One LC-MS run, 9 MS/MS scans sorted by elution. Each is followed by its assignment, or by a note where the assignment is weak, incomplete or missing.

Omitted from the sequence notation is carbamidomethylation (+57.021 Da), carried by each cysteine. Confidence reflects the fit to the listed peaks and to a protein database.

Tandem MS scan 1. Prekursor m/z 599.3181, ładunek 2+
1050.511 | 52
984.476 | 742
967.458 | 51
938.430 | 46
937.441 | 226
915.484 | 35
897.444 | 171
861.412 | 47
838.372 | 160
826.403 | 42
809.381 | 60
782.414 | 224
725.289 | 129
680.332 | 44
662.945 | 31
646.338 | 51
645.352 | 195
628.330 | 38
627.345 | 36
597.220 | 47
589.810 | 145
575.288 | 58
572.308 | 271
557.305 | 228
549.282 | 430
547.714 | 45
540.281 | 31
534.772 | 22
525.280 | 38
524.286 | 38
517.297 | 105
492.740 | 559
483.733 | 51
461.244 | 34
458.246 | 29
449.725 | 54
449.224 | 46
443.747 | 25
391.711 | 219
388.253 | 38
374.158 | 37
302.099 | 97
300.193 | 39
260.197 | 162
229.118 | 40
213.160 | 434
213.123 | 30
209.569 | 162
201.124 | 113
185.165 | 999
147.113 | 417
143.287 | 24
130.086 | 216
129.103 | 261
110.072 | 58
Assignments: 147.113 y1, 260.197 y2, 388.253 y3, 517.297 y4, 645.352 y5, 782.414 y6, 391.711 y6++, 897.444 y7, 449.224 y7++, 984.476 y8, 492.740 y8++, 549.282 y9++, 213.160 b2, 300.193 b3, 680.332 b6, 809.381 b7, 937.441 b8, 1050.511 b9, 129.103 y1-H2O, 130.086 y1-NH3, 627.345 y5-H2O, 628.330 y5-NH3, 967.458 y8-NH3, 483.733 y8-H2O++, 540.281 y9-H2O++, 185.165 a2, 589.810 p-H2O++, 201.124 int LS, 110.072 Imm-H, 449.725 y7++ isotope
Peptide call: VLSDHQEQIK selected as M+1 (near certain)
Monoisotopic mass: 1195.6197 Da; Bond coverage: 9 of 9; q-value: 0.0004; Precursor neutral mass: 1196.622 Da (M+1 peak); Residues whose order the peaks leave open: none

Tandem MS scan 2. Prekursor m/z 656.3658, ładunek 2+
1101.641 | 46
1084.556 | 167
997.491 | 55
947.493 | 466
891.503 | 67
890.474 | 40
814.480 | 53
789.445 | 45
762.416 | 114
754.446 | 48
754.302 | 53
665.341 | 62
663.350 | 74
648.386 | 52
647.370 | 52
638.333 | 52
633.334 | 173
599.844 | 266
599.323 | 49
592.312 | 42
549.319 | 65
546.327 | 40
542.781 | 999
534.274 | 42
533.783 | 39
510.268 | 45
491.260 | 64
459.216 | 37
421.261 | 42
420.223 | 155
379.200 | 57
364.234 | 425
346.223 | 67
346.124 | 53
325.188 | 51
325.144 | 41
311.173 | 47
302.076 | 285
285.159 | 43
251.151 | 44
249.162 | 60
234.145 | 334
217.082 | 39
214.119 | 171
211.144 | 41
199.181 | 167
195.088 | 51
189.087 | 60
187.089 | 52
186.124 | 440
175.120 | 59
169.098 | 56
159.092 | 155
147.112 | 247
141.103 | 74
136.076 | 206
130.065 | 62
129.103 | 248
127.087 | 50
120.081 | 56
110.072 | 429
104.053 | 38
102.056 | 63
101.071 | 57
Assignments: 147.112 y1, 234.145 y2, 420.223 y3, 491.260 y4, 592.312 y5, 663.350 y6, 762.416 y7, 890.474 y8, 947.493 y9, 1084.556 y10, 542.781 y10++, 599.323 y11++, 364.234 b3, 421.261 b4, 549.319 b5, 648.386 b6, 891.503 b9, 129.103 y1-H2O, 533.783 y10-H2O++, 534.274 y10-NH3++, 346.223 b3-H2O, 199.181 a2, 195.088 int HG, 251.151 int LH, 101.071 Imm-Q, 110.072 Imm-H, 159.092 Imm-W
Peptide call: LLHGQVATAWSK selected as M+1 (near certain)
Monoisotopic mass: 1309.7143 Da; Bond coverage: 11 of 11; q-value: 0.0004; Precursor neutral mass: 1310.717 Da (M+1 peak); Residues whose order the peaks leave open: none

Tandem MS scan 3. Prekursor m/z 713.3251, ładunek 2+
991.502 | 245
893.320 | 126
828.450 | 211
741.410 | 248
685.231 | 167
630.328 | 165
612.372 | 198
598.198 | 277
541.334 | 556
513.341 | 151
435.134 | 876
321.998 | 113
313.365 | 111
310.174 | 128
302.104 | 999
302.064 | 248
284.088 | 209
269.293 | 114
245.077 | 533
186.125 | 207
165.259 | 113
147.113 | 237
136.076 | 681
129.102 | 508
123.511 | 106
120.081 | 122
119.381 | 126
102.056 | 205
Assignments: 435.134 y4, 598.198 y5, 685.231 y6, 541.334 b5, 612.372 b6, 741.410 b7, 828.450 b8, 991.502 b9, 245.077 y2-H2O, 302.104 y3-H2O, 513.341 a5, 102.056 Imm-E, 136.076 Imm-Y
Peptide call: KLDAIAESYN(deam)GED (very likely)
Monoisotopic mass: 1424.6307 Da; Bond coverage: 5 of 12; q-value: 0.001; Precursor neutral mass: 1424.636 Da; Residues whose order the peaks leave open: K1-I5, N10-D13

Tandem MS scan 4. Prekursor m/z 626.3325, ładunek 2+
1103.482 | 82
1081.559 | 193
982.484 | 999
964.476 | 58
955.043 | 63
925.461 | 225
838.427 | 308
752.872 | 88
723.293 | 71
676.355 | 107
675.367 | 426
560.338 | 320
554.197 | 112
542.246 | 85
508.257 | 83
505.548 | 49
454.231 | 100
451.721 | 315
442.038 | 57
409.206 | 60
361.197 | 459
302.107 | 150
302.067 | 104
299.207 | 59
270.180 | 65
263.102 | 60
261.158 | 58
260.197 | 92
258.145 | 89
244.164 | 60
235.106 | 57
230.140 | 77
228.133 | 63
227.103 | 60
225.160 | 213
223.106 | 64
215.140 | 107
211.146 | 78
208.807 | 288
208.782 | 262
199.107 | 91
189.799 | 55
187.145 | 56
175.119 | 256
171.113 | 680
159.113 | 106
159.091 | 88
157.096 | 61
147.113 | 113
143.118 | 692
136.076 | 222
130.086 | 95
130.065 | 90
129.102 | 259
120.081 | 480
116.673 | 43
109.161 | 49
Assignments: 147.113 y1, 260.197 y2, 560.338 y5, 675.367 y6, 838.427 y7, 925.461 y8, 982.484 y9, 1081.559 y10, 171.113 b2, 270.180 b3, 129.102 y1-H2O, 130.086 y1-NH3, 454.231 y8-H2O++, 964.476 y9-H2O, 143.118 a2, 157.096 int VG, 136.076 Imm-Y
Peptide call: GLVGSYN(deam)SNVIK (very likely)
Monoisotopic mass: 1250.6507 Da; Bond coverage: 8 of 11; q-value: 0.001; Precursor neutral mass: 1250.650 Da; Residues whose order the peaks leave open: G1-L2, S8-V10

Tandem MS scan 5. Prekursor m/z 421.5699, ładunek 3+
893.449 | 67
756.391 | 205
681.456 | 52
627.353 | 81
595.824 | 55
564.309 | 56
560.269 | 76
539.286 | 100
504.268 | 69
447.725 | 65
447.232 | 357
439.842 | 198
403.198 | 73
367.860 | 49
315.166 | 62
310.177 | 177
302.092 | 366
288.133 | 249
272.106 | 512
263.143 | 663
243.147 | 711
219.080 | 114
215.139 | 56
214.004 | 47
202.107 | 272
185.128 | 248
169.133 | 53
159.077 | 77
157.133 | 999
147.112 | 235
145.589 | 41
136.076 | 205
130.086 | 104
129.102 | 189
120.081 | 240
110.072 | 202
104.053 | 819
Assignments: 147.112 y1, 310.177 y2, 627.353 y5, 756.391 y6, 893.449 y7, 447.232 y7++, 539.286 y9++, 595.824 y10++, 185.128 b2, 129.102 y1-H2O, 130.086 y1-NH3, 157.133 a2, 110.072 Imm-H, 120.081 Imm-F, 136.076 Imm-Y
Peptide call: ALALHELGFYK selected as M+1 (near certain)
Monoisotopic mass: 1260.6867 Da; Bond coverage: 7 of 10; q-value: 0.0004; Precursor neutral mass: 1261.688 Da (M+1 peak); Residues whose order the peaks leave open: A3-L4, L7-F9

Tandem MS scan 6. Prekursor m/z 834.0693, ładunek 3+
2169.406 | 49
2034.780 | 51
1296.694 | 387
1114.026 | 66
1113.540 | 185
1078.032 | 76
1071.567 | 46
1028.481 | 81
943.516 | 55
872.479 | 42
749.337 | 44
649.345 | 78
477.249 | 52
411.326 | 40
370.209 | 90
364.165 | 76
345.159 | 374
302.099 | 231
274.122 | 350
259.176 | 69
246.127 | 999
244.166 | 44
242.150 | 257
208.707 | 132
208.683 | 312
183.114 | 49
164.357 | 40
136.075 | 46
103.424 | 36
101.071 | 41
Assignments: 364.165 y3, 477.249 y4, 1028.481 y18++, 1078.032 y19++, 1113.540 y20++, 274.122 b2, 345.159 b3, 246.127 a2, 136.075 Imm-Y
Peptide call: CIAVDELGNIVDGDKIM(ox)YICGK selected as M+1 (toss-up)
Precursor neutral mass: 2499.186 Da (M+1 peak)

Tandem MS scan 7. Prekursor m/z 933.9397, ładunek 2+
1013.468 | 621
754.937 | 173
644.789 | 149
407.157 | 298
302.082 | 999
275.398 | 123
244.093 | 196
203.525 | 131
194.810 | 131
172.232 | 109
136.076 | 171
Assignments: 1013.468 y7, 244.093 b2, 407.157 b3, 136.076 Imm-Y
Peptide call: ENYIFSVPYEWYQK selected as M+1 (toss-up)
Precursor neutral mass: 1865.865 Da (M+1 peak)

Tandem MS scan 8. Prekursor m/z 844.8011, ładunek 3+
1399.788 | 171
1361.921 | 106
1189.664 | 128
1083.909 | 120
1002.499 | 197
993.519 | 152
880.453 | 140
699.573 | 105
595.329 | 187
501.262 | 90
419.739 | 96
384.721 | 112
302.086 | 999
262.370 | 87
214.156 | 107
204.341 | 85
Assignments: 880.453 y7, 993.519 y8, 1189.664 y10, 595.329 y10++, 1399.788 y12, 1002.499 b9-NH3, 501.262 b9-H2O++, 214.156 a2
Peptide call: QIADNNIHIIPLPVIIDNEVYK selected as M+1 (toss-up)
Precursor neutral mass: 2531.381 Da (M+1 peak)

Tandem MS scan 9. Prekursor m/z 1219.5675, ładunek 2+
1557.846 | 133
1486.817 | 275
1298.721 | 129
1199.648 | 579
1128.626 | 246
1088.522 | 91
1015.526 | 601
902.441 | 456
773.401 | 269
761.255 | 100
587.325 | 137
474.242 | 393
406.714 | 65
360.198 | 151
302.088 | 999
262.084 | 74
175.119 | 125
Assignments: 175.119 y1, 360.198 y3, 474.242 y4, 587.325 y5, 773.401 y6, 902.441 y7, 1015.526 y8, 1128.626 y9, 1199.648 y10, 1298.721 y11, 1486.817 y13, 1557.846 y14, 1088.522 y20++, 262.084 b2, 761.255 b7-H2O
Peptide call: TCGSEDETASTVAIIEWLNGQR selected as M+1 (near certain)
Monoisotopic mass: 2436.1227 Da; Bond coverage: 13 of 21; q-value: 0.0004; Precursor neutral mass: 2437.120 Da (M+1 peak); Residues whose order the peaks leave open: T1-C2, G3-T8, S10-T11, G20-Q21

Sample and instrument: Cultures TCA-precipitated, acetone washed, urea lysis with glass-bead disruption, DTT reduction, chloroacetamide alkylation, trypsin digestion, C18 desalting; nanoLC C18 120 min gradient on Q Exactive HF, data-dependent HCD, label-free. The sample: organism: Liquorilactobacillus hordei; strain: TMW 1.1822; material: whole culture cells; treatment: none (single culture); time: 10 hour; medium: water kefir medium. Protease: trypsin. Instrument: Q Exactive HF, HCD.